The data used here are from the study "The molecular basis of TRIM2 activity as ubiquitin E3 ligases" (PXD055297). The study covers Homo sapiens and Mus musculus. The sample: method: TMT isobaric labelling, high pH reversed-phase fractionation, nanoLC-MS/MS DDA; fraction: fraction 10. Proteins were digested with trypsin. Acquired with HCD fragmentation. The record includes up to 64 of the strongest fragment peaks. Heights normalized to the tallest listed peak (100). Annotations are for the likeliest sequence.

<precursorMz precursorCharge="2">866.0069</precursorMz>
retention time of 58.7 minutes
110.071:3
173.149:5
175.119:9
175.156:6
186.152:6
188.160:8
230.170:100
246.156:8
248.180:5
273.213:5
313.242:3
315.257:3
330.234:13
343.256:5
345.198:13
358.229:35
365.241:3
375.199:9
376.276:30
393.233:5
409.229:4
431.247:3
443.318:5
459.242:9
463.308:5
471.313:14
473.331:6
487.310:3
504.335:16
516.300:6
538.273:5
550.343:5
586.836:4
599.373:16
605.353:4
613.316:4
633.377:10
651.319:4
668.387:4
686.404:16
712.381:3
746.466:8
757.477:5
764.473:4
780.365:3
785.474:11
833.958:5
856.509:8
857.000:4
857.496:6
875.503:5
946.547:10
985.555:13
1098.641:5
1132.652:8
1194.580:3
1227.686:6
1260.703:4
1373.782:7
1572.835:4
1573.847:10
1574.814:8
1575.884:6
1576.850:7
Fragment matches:
- y1, 376.276
- y2, 504.335
- y3, 633.377
- y4, 746.466
- y5, 875.503
- y6, 946.547
- y8, 1132.652
- y9, 1260.703
- y10, 1373.782
- b1, 358.229
- b2, 471.313
- b3, 599.373
- b4, 686.404
- b5, 785.474
- b6, 856.509
- b7, 985.555
- b8, 1098.641
- b9, 1227.686
- y2-NH3, 487.310
- b4-H2O, 668.387
- a1, 330.234
- a2, 443.318
- a5, 757.477
- p-H2O++, 857.000
- p-NH3++, 857.496
- cleaved tag, 230.170
Likeliest peptide: [TMT6plex]-QLQSVAELEQK[TMT6plex]
Conf.: very strong, 99%
PTMs: a TMT 6/10/11-plex tag on the N-terminus and a TMT 6/10/11-plex tag on K11
Molecular formula: C70[13C]8H133N17[15N]2O24
Mass error: +0.7 ppm
Intensity explained: 63%
Backbone bonds with an ion: 10 of 10
Residues whose order the peaks leave open: none